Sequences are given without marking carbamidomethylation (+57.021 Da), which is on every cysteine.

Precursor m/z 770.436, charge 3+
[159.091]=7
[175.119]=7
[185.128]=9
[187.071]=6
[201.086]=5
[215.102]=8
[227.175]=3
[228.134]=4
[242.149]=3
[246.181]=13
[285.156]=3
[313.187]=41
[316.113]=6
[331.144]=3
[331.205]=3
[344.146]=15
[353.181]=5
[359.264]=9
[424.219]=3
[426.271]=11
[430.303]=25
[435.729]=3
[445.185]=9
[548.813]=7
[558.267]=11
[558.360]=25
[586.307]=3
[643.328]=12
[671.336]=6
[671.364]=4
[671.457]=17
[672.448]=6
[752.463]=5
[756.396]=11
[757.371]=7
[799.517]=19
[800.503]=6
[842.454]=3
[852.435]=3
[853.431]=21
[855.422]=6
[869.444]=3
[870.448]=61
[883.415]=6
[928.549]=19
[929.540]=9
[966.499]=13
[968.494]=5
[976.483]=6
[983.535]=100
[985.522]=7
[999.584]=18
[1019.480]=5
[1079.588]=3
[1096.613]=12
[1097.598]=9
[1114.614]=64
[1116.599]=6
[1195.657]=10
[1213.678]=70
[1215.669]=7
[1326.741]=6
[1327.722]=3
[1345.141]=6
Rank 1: LAQICGLNLIVDAEQLQALVK
Posterior probability: 99%
Other possibilities: none close
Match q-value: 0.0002
From protein: Clathrin heavy chain (SMACR_05963, A0A8S8ZQY1)
Protein's organism: Sordaria macrospora
Observed mass: 2308.286 Da
Residues whose order the peaks leave open: L1-A2, V20-K21
Fragment assignments: b2 at 185.13, internal DA at 187.07, internal AE at 201.09, internal VD at 215.10, internal LI at 227.18, internal LN at 228.13, internal QI at 242.15, y2 at 246.18, internal GLN at 285.16, b3 at 313.19, internal DAE at 316.11, internal ICG at 331.14, y3 at 359.26, b4 at 426.27, y4 at 430.30, internal CGLN at 445.19, y10-H2O²⁺ at 548.81, y5 at 558.36, b5 at 586.31, b6 at 643.33, y6 at 671.46, b7 at 756.40, y7 at 799.52, a8 at 842.45, b8-H2O at 852.44, b8-NH3 at 853.43, b8 at 870.45, y8 at 928.55, b9-NH3 at 966.50, b9 at 983.54, y9 at 999.58, b10-NH3 at 1079.59, b10 at 1096.61, y10-NH3 at 1097.60, y10 at 1114.61, y11-H2O at 1195.66, y11 at 1213.68, y12 at 1326.74

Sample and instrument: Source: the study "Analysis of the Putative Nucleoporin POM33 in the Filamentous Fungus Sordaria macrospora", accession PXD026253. The material is from Sordaria macrospora. Protease for the digest: trypsin. The mass spectrometer used for acquisition was Q Exactive HF. The software merged each recognised isotope cluster into one peak at charge 1.